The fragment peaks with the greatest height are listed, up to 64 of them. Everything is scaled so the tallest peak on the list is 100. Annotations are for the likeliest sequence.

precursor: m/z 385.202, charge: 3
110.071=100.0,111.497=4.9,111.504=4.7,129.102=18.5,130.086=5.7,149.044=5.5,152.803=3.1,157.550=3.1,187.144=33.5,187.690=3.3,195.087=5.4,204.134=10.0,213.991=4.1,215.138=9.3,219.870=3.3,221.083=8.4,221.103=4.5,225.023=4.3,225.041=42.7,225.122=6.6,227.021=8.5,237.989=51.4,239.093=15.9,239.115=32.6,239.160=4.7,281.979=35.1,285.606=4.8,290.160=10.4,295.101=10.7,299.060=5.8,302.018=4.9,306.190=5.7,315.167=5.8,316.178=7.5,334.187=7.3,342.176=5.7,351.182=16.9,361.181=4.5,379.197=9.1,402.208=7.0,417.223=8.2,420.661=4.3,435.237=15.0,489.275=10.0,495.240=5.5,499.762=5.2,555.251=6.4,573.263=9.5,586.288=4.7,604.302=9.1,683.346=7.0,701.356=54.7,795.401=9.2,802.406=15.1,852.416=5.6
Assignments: 204.134 = y_2; 489.275 = y_4; 604.302 = y_5; 701.356 = y_6; 351.182 = y_6 2+; 802.406 = y_7; 239.115 = b_2; 129.102 = y_1-H2O; 130.086 = y_1-NH3; 315.167 = y_3-H2O; 586.288 = y_5-H2O; 683.346 = y_6-H2O; 342.176 = y_6-H2O 2+; 499.762 = y_9-H2O 2+; 221.103 = b_2-H2O; 334.187 = b_3-H2O; 435.237 = b_4-H2O; 402.208 = b_7-H2O 2+; 495.240 = b_9-H2O 2+; 379.197 = p-H2O 3+; 187.144 = internal TL-CO; 215.138 = internal TL; 555.251 = internal PDREG; 110.071 = immonium H
Possible identities:
1. HTLTPDREGK (0.99)
Molecular formula: C48H80N16O17 | Bonds covered: 6 of 9 | Protein: Guanine nucleotide exchange factor for Rab-3A (RAB3IL1, Q8TBN0) | Neutral mass: 1152.584 Da | Residues the ladder does not order: H1-T2, R7-E8, G9-K10

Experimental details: Source species: Homo sapiens. The fragmentation method was HCD.